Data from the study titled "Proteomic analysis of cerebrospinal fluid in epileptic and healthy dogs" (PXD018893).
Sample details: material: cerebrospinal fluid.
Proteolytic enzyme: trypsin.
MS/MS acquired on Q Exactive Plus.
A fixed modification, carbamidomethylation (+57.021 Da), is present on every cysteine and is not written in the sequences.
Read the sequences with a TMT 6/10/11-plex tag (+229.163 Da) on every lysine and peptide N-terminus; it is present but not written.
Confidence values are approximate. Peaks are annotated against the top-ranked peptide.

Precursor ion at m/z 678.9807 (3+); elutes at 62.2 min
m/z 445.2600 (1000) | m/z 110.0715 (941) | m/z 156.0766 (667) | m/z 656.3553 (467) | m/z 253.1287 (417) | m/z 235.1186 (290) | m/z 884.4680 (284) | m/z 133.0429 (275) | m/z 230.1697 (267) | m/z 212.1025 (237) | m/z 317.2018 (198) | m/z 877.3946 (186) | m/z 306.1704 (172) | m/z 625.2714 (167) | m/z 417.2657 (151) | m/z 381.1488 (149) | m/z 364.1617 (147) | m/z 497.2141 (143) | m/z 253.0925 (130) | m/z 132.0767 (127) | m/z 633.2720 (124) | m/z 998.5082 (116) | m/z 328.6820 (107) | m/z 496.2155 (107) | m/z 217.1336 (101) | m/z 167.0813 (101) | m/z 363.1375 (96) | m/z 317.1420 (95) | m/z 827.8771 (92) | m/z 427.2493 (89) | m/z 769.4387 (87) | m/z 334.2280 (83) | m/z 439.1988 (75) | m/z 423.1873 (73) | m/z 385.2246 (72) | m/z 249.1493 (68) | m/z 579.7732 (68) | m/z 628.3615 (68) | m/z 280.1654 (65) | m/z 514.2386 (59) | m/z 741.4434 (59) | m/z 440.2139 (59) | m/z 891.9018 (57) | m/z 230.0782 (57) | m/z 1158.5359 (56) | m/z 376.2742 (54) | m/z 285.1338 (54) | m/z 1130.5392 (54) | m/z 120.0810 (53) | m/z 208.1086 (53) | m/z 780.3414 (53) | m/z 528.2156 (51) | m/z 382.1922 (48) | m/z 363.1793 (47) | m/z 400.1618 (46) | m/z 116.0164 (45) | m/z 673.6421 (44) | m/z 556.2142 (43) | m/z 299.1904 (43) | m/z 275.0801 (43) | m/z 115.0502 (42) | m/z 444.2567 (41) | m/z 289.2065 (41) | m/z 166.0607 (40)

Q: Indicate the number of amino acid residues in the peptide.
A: 15 amino acid residues.

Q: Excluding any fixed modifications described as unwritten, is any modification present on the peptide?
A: The answer is no.

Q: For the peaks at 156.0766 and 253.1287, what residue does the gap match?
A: The two peaks differ by 97.0521; this matches proline (P), residue mass 97.0528.

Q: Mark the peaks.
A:
- 156.0766: y1 +H
- 253.1287: y2 +P
- 496.2155: y4 +DQ
- 633.2720: y5 +H
- 317.1420: y5++
- 780.3414: y6 +F
- 877.3946: y7 +P
- 439.1988: y7++
- 317.2018: b1 +S
- 445.2600: b2 +Q
- 656.3553: b4 +PN
- 769.4387: b5 +L
- 884.4680: b6 +D
- 998.5082: b7 +N
- 1158.5359: b8 +C
- 827.8771: b12++
- 891.9018: b13++ +Q
- 235.1186: y2-H2O
- 363.1793: y3-H2O
- 364.1617: y3-NH3
- 427.2493: b2-H2O
- 289.2065: a1
- 417.2657: a2
- 628.3615: a4
- 741.4434: a5
- 1130.5392: a8
- 212.1025: internal PN
- 230.0782: internal DN
- 253.0925: internal HD
- 275.0801: internal NC
- 285.1338: internal FH
- 381.1488: internal HDQ
- 400.1618: internal FHD
- 440.2139: internal PNLD
- 497.2141: internal PFHD
- 528.2156: internal FHDQ
- 625.2714: internal PFHDQ
- 110.0715: imm. H
- 120.0810: imm. F
- 133.0429: imm. C(cam)
- 230.1697: whole tag

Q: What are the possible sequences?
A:
* SQPNLDNCPFHDQPH (confident, 99%)

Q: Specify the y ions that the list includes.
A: y1, y2, y4, y5, y6 and y7.

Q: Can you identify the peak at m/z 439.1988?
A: At m/z 439.1988: y7++, corresponding to the last 7 residues (PFHDQPH), charge 2+.

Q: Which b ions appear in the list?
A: b1, b2, b4, b5, b6, b7, b8, b12 and b13.